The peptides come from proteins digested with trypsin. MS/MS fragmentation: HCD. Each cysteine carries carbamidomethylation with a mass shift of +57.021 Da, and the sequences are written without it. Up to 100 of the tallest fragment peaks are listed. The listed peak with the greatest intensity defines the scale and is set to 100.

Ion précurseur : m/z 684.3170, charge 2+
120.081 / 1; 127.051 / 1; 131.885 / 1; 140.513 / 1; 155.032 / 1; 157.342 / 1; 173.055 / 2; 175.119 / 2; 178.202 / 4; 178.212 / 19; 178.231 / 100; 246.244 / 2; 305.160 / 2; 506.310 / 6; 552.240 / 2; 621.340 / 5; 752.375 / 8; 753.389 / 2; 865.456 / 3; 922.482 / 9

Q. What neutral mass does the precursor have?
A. Computed: 1366.619 Da. Method: (m/z − 1.00728) × 2.

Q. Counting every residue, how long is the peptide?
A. 13 residues in total.

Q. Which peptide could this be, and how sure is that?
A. GDDGTGLMDAIFR
Conf.: 99%

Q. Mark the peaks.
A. 120.081 imm F, 173.055 b2, 175.119 y1, 305.160 y2-NH3, 506.310 y4, 621.340 y5, 752.375 y6, 865.456 y7, 922.482 y8